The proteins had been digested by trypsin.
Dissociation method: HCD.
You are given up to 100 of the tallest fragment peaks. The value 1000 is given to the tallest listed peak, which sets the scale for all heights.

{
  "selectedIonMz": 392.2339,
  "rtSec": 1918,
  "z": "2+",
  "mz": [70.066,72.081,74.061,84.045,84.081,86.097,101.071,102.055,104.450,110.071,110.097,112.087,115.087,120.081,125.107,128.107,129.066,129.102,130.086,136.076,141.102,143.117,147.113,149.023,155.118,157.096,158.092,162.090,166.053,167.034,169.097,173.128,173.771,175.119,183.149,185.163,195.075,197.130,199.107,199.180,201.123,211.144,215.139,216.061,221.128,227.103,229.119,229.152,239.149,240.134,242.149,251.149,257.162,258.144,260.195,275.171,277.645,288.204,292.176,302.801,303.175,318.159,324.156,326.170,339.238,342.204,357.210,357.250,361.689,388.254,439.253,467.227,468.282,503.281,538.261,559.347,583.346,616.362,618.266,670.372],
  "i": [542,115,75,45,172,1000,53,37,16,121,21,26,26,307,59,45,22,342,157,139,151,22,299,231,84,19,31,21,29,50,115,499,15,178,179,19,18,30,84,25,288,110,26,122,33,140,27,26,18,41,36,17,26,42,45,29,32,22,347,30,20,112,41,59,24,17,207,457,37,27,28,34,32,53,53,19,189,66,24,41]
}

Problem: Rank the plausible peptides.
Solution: LSPEPLK (0.95)

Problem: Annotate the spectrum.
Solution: [(147.113, "y1"), (260.195, "y2"), (357.250, "y3"), (583.346, "y5"), (292.176, "y5(2+)"), (670.372, "y6"), (201.123, "b2"), (129.102, "y1-H2O"), (130.086, "y1-NH3"), (339.238, "y3-H2O"), (468.282, "y4-H2O"), (173.128, "a2"), (183.149, "int. PL-CO"), (199.107, "int. PE-CO"), (211.144, "int. PL"), (227.103, "int. PE"), (324.156, "int. PEP"), (70.066, "Imm-P"), (84.045, "Imm-E-H2O"), (84.081, "Imm-K-NH3"), (86.097, "Imm-L/I"), (102.055, "Imm-E")]

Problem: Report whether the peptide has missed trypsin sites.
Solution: Zero missed sites.

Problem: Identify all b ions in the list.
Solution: b2.

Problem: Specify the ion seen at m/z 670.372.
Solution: The identity of the m/z 670.372 peak is y6: the last 6 residues (SPEPLK), charge 1+.

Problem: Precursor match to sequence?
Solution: That is an error of -0.7 ppm, since the calculated m/z is 392.2342.